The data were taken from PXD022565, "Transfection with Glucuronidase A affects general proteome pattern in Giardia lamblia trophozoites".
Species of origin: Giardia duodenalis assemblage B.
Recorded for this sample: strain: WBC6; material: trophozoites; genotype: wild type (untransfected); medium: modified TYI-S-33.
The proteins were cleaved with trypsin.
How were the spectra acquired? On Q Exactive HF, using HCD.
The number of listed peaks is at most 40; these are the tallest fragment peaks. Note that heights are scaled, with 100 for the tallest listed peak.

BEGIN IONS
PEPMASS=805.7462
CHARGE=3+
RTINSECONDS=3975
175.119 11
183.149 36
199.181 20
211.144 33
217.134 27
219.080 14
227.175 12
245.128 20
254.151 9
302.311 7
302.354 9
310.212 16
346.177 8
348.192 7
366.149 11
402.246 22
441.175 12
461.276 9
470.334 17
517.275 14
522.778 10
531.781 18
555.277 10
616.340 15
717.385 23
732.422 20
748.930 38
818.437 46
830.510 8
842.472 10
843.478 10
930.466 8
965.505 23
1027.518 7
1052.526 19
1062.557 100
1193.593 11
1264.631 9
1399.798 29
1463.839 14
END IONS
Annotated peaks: y1 +R (175.119), y3 +NL (402.246), y4 +D (517.275), y5 +V (616.340), y6 +T (717.385), y7 +T (818.437), y8 +F (965.505), y9 +P (1062.557), y9^2 (531.781), y10 +M (1193.593), y11 +A (1264.631), b2 +IL (227.175), b4 +SF (461.276), b9 (1052.526), y9-H2O^2 (522.778), a2 (199.181), internal PF-CO (217.134), internal PF (245.128), internal PFT (346.177), internal LSF (348.192)
First choice: ILSFLFDTDVAMPFTTVDNLR (prob. 99%)
Modified residues: none
Formula: C111H171N25O33S
Bond coverage: 13 of 20
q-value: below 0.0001
Stretches of unproven order: S3-F4, L5-D9, N19-L20